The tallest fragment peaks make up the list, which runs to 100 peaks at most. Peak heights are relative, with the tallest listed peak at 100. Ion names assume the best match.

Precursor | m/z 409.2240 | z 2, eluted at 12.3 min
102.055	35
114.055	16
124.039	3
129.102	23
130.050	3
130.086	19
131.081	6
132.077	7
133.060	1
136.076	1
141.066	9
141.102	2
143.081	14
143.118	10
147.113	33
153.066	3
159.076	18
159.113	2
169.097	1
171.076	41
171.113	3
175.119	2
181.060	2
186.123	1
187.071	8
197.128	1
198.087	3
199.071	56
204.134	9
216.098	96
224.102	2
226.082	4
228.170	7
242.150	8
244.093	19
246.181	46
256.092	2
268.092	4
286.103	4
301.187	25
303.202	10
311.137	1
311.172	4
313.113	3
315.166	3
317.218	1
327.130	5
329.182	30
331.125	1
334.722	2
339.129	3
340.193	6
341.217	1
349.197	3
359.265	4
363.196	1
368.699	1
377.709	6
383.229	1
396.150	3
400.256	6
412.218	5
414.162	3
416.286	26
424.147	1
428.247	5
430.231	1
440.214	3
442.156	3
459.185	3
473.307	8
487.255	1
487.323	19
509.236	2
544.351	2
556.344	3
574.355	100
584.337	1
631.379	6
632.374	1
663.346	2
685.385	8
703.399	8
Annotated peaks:
* 147.113 = y1 +K
* 246.181 = y2 +V
* 359.265 = y3 +I
* 416.286 = y4 +G
* 487.323 = y5 +A
* 574.355 = y6 +S
* 703.399 = y7 +E
* 244.093 = b2 +[Carbamidomethyl]-GE
* 331.125 = b3 +S
* 459.185 = b5 +AG
* 129.102 = y1-H2O
* 130.086 = y1-NH3
* 228.170 = y2-H2O
* 556.344 = y6-H2O
* 685.385 = y7-H2O
* 226.082 = b2-H2O
* 313.113 = b3-H2O
* 216.098 = a2
* 131.081 = SA-CO internal
* 141.066 = SA-H2O internal
* 143.118 = GI-CO internal
* 159.076 = SA internal
* 171.113 = GI internal
* 242.150 = AGI internal
* 329.182 = SAGI internal
* 341.217 = AGIV internal
* 102.055 = imm E
Rank 1: [Carbamidomethyl]-GESAGIVK (0.85); else something unlisted (0.15)
Theoretical neutral mass: 816.4341 Da
Backbone bonds with an ion: 7 of 7
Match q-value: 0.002
Observed mass: 816.433 Da
Order not fixed by the main ion series: none

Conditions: Conditions of this sample: organism: Mus musculus infected with Toxoplasma gondii; material: serum; treatment: infection with T. gondii RH tachyzoites; time: 60 h post-infection; extract: immunoprecipitation with anti-ESA mouse serum, SDS-PAGE. Cleavage enzyme: trypsin. Data were collected on Q Exactive HF.